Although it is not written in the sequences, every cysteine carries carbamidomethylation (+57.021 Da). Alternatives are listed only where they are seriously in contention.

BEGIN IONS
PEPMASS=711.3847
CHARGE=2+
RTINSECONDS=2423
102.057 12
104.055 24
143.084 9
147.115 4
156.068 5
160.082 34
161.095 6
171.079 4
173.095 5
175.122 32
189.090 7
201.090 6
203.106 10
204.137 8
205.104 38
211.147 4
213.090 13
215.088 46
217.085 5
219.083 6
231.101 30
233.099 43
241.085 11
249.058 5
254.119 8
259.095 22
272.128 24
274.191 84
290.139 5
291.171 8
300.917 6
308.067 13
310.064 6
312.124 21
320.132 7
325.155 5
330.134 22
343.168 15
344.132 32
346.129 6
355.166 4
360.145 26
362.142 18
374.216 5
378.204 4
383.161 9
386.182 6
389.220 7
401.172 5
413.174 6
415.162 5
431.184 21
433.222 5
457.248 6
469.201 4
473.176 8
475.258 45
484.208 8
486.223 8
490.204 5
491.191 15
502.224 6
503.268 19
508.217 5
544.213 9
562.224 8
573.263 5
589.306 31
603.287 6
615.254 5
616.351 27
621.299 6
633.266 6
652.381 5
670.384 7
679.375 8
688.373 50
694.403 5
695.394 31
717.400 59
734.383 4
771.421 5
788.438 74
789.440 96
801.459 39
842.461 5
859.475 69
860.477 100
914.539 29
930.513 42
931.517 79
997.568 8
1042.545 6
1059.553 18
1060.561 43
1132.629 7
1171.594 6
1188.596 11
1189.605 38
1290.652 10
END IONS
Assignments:
ion	m/z
y1	147.12
y2	204.14
y3	291.17
y4	378.20
y5	475.26
y6	589.31
y7	688.37
y8	801.46
y9	914.54
y11	1132.63
b2	189.09
b3	290.14
b5	508.22
b6	621.30
b7	734.38
y5-H2O	457.25
b2-H2O	171.08
b3-H2O	272.13
b4-H2O	343.17
b5-H2O	490.20
b6-H2O	603.29
b7-CH4SO	670.38
a2	161.10
imm(M)	104.06
Suggested sequence: TSTAM[Oxidation]LIVNPSSGK (90%)
Calculated mass: 1420.7232 Da | Bond coverage: 11 of 13 | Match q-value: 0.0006 | Order taken from the database: T1-S2, A4-M5
Likely co-fragmented peptide: MTEEAAATLNDVR [z=2] - y1 175.12, b2 233.10, y2 274.19, b3 362.14, y3 389.22, b4 491.19, y4 503.27, b5 562.22, y5 616.35, b6 633.27, y6 717.40, y7 788.44, y8 859.48, y9 930.51, y10 1059.55, y11 1188.60

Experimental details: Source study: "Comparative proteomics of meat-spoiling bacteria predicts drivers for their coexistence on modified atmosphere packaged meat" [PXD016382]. Conditions of this sample: material: bacterial cells; medium: meat simulation medium; time: exponential growth phase. The protease used was trypsin. Instrument: Q Exactive HF-X; fragmentation: HCD.